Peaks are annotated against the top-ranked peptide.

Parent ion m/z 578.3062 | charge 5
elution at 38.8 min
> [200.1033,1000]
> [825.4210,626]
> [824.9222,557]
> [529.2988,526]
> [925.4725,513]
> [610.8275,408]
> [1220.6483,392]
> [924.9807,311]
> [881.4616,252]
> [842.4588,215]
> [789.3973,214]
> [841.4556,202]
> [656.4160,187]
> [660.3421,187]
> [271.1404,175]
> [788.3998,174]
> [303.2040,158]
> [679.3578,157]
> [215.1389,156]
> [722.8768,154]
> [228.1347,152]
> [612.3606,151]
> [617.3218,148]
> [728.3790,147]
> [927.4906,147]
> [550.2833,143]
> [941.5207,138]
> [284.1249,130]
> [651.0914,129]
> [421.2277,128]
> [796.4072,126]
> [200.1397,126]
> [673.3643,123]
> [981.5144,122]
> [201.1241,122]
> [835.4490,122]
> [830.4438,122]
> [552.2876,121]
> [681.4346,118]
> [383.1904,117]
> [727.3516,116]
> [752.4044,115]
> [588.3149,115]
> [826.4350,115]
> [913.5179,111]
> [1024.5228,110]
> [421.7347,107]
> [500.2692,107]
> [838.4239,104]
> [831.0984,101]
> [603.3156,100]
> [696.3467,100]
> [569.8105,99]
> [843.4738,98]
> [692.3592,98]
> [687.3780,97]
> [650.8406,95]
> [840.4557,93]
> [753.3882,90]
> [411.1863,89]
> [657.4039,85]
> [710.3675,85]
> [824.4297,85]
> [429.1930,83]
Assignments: 303.2040 = y3, 529.2988 = y5, 660.3421 = y6, 788.3998 = y7, 1024.5228 = y9, 1220.6483 = y11, 610.8275 = y11^2, 679.3578 = y12^2, 722.8768 = y13^2, 796.4072 = y14^2, 824.9222 = y15^2, 550.2833 = y15^3, 881.4616 = y16^2, 924.9807 = y17^2, 981.5144 = y18^2, 830.4438 = y23^3, 200.1033 = b2, 271.1404 = b3, 825.4210 = b16-18^2, 200.1397 = int. LN-28, 201.1241 = int. LS, 228.1347 = int. LN, 284.1249 = int. PEG, 383.1904 = int. PEGV, 429.1930 = int. GFSH, 692.3592 = int. PVVHQM
Possible identities:
  AQAQGDKLNLSLGFSHPVVHQMPEGVK: 99%
Elemental formula: C127H203N37O38S
Precursor mass error: +4.7 ppm
Share of listed intensity explained: 56%
Bond coverage: 16 of 26
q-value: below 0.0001
Neutral mass: 2886.495 Da

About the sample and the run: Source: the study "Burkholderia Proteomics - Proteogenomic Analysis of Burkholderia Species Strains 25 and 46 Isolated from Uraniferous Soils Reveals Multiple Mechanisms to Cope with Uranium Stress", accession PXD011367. Source species: Burkholderia sp. H5.7(2011). Conditions of this sample: strain: SRS-46; genome: SAMN08567954; material: cells; treatment: uranyl nitrate; dose: 1000 µM uranium; time: 1 day; medium: 4 M medium with 0.04% yeast extract. Proteolysis was carried out with trypsin. Mass spectrometer used: Q Exactive.